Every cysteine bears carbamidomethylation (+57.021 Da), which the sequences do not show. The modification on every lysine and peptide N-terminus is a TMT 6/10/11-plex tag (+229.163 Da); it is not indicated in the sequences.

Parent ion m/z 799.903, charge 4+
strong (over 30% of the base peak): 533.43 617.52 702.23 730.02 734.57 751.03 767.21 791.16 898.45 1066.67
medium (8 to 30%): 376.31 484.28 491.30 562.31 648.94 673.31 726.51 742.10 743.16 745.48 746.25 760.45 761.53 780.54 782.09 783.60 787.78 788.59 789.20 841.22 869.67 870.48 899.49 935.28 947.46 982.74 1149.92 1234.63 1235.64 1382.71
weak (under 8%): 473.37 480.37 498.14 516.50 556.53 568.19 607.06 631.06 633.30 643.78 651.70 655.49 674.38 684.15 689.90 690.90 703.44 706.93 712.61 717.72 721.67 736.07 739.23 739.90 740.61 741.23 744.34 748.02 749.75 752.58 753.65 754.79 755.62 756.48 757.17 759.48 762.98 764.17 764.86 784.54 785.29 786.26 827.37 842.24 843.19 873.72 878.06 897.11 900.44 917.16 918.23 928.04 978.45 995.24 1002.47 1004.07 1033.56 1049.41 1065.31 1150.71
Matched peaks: 376.31: y1 +K | 491.30: y2 +D | 562.31: y3 +A | 633.30: y4 +A | 533.43: y8^2+ | 617.52: y10^2+ +PA | 730.02: y13^2+ +PGA | 673.31: b4 | 898.45: b6 +PQ | 982.74: b17^2+ | 1066.67: b19^2+ +PA | 484.28: y8-98^2+ | 745.48: y14-98^2+ | 978.45: b7-17 | 1149.92: y21^2+ or b21-98^2+ | 899.49: b6 isotope
Putative peptide: SVEQPQPPPPPPEEPGAPAPS[+79.9663]PAAADK
Confidence in the match: 0.99
Mods: phosphorylation on S21
Chemical formula: C134[13C]8H221N32[15N]2O47P
Theoretical neutral mass: 3195.5895 Da
Matched intensity: 35%
Bonds covered: 9 of 26
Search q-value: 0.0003
Protein: Histone-lysine N-methyltransferase 2C (KMT2C, Q8NEZ4)
Order not shown by the fragments: S1-Q4, P5-Q6, P7-E14, P15-A17, P18-A19, P20-A23

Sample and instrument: Sample species: Homo sapiens. The study examines how short (3 h) amino acid withdrawal remodels the phosphoproteome of cytosolic and nuclear fractions of HEK293T cells. Fractionated samples from fed and starved cells were combined by TMT labelling, enriched for phosphopeptides and split into high-pH fractions. Protein cleavage by trypsin. Which instrument and fragmentation? Orbitrap Fusion Lumos and CID. Fragment masses are of low resolution, good to about 0.5 m/z.